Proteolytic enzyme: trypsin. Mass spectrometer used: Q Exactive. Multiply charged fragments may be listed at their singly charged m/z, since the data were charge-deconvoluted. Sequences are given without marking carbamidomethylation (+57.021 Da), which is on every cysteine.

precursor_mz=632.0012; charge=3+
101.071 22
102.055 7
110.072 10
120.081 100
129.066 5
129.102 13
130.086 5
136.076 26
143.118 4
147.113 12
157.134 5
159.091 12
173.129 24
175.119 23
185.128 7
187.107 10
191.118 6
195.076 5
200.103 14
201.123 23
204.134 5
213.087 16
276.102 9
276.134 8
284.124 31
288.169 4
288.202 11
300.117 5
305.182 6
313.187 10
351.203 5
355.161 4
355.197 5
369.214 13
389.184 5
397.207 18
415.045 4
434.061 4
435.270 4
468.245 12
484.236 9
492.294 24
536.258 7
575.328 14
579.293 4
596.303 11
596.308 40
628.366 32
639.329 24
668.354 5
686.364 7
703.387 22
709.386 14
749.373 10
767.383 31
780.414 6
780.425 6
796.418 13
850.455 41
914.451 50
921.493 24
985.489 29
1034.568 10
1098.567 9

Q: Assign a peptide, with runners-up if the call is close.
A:
1. LSPDAIAQLAFQM(+15.99)GFLR, probability 99%

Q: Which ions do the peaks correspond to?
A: {"101.07": "immonium Q", "120.08": "immonium F", "173.13": "a2", "175.12": "y1", "201.12": "b2", "284.12": "internal-PDA", "288.20": "y2", "300.12": "internal-SPD", "313.19": "internal-IAQ", "397.21": "internal-PDAI", "435.27": "y3", "468.25": "internal-PDAIA", "484.24": "b5", "492.29": "y4", "575.33": "y5-CH4SO", "596.30": "internal-PDAIAQ", "639.33": "y5", "668.35": "b7", "703.39": "y6-CH4SO", "767.38": "y6", "796.42": "b8", "850.46": "y7-CH4SO", "914.45": "y7", "921.49": "y8-CH4SO", "985.49": "y8", "1034.57": "y9-CH4SO", "1098.57": "y9"}

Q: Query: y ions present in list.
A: y1, y2, y3, y4, y5, y6, y7, y8 and y9.

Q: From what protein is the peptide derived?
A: Carnitine O-palmitoyltransferase 2, mitochondrial (cpt2, Q5U3U3), residues 473 to 489.

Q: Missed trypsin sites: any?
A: None.